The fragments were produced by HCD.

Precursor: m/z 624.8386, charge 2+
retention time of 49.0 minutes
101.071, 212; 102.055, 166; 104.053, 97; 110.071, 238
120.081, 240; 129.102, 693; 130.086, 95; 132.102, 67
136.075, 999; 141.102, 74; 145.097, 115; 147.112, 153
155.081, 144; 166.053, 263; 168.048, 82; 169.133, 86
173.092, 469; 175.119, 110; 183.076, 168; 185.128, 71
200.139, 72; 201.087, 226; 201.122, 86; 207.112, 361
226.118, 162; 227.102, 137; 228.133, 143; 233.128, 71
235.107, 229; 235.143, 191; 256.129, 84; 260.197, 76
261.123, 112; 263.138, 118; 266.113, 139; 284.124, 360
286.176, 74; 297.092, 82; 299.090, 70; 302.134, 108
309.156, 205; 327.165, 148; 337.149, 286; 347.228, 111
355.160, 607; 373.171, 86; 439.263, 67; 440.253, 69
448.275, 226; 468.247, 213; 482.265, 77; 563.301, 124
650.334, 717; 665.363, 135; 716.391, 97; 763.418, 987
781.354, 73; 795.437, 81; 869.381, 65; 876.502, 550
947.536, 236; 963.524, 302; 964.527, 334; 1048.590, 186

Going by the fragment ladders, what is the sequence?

A neutral mass of 1247.663 Da follows from the precursor at m/z 624.8386 with charge 2+.

y ladder as read from the C-terminus, with water plus a proton (19.018) as the base:
y1 147.112: +128.094 = K
y2 260.197: +113.085 = L/I
y3 347.228: +87.031 = S
y4 448.275: +101.047 = T
y5 563.301: +115.026 = D
y6 650.334: +87.033 = S
y7 763.418: +113.084 = L/I
y8 876.502: +113.084 = L/I
y9 947.536: +71.034 = A
y10 1048.590: +101.054 = T
Delta mass, final y ion to intact peptide (MH+): 200.08 = a gap that could be A + E

Beginning at a proton (1.007), read the b ions from the N-terminus:
b2 201.087: +200.080 = a gap that could be A + E
b3 302.134: +101.047 = T
b4 373.171: +71.037 = A

Putting the steps together: {200.080}TALLSDTSLK. This is not a full sequence. Mass does not tell L from I, so L stands for either.

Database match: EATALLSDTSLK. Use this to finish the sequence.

EA accounts for the 200.080 gap (calc. 200.080).
The peptide's calculated mass is 1247.661 Da.

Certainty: high, 99%
Annotation: a1 102.06, y1-H2O 129.10, y1-NH3 130.09, y1 147.11, a2 173.09, b2-H2O 183.08, int. AL 185.13, b2 201.09, int. LS 201.12, y2 260.20, b3-H2O 284.12, int. TAL 286.18, b3 302.13, y3 347.23, b4-H2O 355.16, b4 373.17, y4 448.28, b5-H2O 468.25, y5 563.30, y6 650.33, y7 763.42, y8 876.50, y9 947.54, y10 1048.59